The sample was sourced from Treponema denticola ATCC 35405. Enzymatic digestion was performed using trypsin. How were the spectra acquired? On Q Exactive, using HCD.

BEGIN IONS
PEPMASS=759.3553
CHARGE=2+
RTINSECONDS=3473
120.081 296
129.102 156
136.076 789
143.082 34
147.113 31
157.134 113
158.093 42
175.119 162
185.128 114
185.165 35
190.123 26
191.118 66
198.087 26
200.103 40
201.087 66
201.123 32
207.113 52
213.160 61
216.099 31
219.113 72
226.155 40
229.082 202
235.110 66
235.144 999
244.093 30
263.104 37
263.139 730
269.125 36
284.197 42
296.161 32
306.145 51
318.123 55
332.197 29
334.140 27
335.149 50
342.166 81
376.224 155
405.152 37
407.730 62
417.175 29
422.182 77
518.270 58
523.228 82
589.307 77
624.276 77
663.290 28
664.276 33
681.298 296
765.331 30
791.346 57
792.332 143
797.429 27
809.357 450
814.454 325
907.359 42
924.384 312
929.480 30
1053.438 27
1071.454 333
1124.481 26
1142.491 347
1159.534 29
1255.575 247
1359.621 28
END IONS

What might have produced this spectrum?
YVLAFDQGTTSC(cam)R
Confidence: 0.99

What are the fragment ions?
| m/z | ion |
|---|---|
| 175.119 | y1+ |
| 335.149 | y2+ |
| 422.182 | y3+ |
| 523.228 | y4+ |
| 624.276 | y5+ |
| 681.298 | y6+ |
| 809.357 | y7+ |
| 924.384 | y8+ |
| 1071.454 | y9+ |
| 1142.491 | y10+ |
| 1255.575 | y11+ |
| 263.139 | b2+ |
| 376.224 | b3+ |
| 158.093 | y1-NH3+ |
| 318.123 | y2-NH3+ |
| 405.152 | y3-NH3+ |
| 663.290 | y6-H2O+ |
| 664.276 | y6-NH3+ |
| 791.346 | y7-H2O+ |
| 792.332 | y7-NH3+ |
| 907.359 | y8-NH3+ |
| 1053.438 | y9-H2O+ |
| 1124.481 | y10-H2O+ |
| 235.144 | a2+ |
| 157.134 | internal LA-CO |
| 185.128 | internal LA |
| 185.165 | internal VL-CO |
| 191.118 | internal AF-CO |
| 213.160 | internal VL |
| 216.099 | internal DQ-CO |
| 219.113 | internal AF |
| 235.110 | internal FD-CO |
| 244.093 | internal DQ |
| 263.104 | internal FD |
| 284.197 | internal VLA |
| 332.197 | internal LAF |
| 334.140 | internal AFD |
| 120.081 | imm F |
| 136.076 | imm Y |

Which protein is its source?
Glycerol kinase (glpK, Q73LE9), residues 4 to 16.

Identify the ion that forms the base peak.
m/z 235.144 = a2+; the first 2 residues (YV), charge 1+, minus CO.